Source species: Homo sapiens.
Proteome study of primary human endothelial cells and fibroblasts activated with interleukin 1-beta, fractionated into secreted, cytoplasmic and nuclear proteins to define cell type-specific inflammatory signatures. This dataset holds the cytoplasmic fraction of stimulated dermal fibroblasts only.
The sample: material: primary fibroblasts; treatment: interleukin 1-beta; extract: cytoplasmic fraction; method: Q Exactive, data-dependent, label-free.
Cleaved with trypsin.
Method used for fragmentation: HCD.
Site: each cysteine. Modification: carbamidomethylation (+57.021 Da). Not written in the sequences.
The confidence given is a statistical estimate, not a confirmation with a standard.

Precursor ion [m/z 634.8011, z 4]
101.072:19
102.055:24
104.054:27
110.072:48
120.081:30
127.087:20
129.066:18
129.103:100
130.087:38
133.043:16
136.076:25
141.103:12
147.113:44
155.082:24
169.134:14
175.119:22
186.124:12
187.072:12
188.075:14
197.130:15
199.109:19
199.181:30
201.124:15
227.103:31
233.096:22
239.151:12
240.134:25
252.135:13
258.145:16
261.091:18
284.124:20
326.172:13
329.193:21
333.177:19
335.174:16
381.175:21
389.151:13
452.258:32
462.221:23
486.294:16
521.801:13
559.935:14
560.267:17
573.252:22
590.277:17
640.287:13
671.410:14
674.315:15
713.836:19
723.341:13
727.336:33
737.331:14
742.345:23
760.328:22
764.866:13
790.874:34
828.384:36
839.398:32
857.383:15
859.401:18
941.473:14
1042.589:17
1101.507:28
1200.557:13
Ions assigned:
mz,ion
129.103,y1-H2O
110.072,imm(H)
147.113,y1
130.087,y1-NH3
828.384,y7
790.874,y14 2+
727.336,y6
839.398,y15 2+
227.103,PE internal
1101.507,y9
104.054,imm(M)
102.055,imm(E)
155.082,PG internal
742.345,y13 2+
462.221,y4
573.252,y5-NH3
760.328,b6
233.096,a2
381.175,PGPE internal
127.087,PG-CO internal
284.124,GPE internal
101.072,imm(Q)
333.177,y3
199.109,PE-CO internal
713.836,y12 2+
261.091,b2
859.401,b7
590.277,y5
560.267,y15 3+ 13C
133.043,imm(C(cam))
258.145,y2-H2O
197.130,VP internal
559.935,y15 3+
941.473,y8
169.134,VP-CO internal
252.135,PPG internal
1200.557,y10
326.172,PEV internal
389.151,b3
187.072,EG internal
First choice: MEQKENVPPGPEVCITHQEGEK [99%]
Mods: only the fixed ones; Chemical formula: C106H170N30O38S2; Calculated monoisotopic mass: 2535.1734 Da; Error: +0.8 ppm; Share of listed intensity explained: 69%; Cleavages seen: 16 of 21; Organism: Homo sapiens; Measured neutral mass: 2535.175 Da; Residues whose order the peaks leave open: M1-E2, K4-N6, P11-E12, G20-E21